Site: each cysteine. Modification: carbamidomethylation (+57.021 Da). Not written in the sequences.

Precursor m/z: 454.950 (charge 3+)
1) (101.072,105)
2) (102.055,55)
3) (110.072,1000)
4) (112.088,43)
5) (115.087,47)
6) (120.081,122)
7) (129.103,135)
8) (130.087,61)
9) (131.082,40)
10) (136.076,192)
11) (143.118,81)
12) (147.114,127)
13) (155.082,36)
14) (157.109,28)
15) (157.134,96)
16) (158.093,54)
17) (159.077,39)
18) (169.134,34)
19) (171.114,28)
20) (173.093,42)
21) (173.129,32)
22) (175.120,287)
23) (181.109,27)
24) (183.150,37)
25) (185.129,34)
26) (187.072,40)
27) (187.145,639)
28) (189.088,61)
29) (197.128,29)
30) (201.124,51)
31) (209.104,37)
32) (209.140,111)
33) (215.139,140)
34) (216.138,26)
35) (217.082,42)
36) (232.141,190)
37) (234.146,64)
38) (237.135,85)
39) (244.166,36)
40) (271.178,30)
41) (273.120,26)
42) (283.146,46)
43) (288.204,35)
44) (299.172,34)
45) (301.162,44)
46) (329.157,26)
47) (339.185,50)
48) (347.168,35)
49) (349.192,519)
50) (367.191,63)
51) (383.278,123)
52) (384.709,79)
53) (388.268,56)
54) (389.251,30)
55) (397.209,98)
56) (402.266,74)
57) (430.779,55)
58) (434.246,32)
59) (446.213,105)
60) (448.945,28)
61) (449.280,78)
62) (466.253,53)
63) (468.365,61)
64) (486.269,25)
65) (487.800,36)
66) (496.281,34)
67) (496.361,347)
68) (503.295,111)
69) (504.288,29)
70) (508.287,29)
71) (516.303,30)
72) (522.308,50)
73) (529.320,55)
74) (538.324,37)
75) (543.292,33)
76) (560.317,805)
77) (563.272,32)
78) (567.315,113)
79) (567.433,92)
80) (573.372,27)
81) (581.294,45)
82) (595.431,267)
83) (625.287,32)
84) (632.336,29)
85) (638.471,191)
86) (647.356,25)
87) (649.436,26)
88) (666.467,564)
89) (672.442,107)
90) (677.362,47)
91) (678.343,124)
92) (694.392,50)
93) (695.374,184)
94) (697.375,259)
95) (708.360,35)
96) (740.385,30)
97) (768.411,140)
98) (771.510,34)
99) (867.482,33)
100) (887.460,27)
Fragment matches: imm. H (110.072); imm. R-NH3 (112.088); int VA-CO (143.118); y1-H2O (157.109); y1-NH3 (158.093); int VA (171.114); y1 (175.120); int AH-CO (181.109); int AH (209.104); y2-NH3 (271.178); int GNT (273.120); y2 (288.204); y6 2+ (349.192); b3 (383.278); y7 2+ (384.709); y3 (389.251); b7 2+ (402.266); b8 2+ (430.779); y8 2+ (434.246); precursor-H2O 3+ (448.945); a4 (468.365); y4-NH3 (486.269); b9 2+ (487.800); b4 (496.361); y4 (503.295); b10-H2O 2+ (529.320); b10 2+ (538.324); y5-NH3 (543.292); y5 (560.317); a5 (567.433); b5 (595.431); a6 (638.471); b6-NH3 (649.436); b6 (666.467); y6 (697.375); y7 (768.411); y8 (867.482)
Peptide matches:
- RILIVAHGNTIR 99%
Modified residues: none
Formula: C60H107N21O15
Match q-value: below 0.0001
Protein: Phosphoglycerate mutase (Esi_0006_0075, D8LQF3)
Species: Ectocarpus siliculosus
Likely co-fragmented peptide: TLQAVYSK/2 at m/z 455.26, with y1 (147.114); b2 (215.139); y2 (234.146); y3 (397.209); y4 (496.281); y5 (567.315); y6 (695.374)

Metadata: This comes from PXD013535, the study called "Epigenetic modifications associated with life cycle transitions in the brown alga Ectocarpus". The sample was prepared from Ectocarpus siliculosus. Recorded for this sample: strain: Ec32; material: histones from isolated nuclei; extract: acid-extracted histones, SDS-PAGE gel band, protease digest. Protease: trypsin. Measured on Q Exactive HF-X (HCD).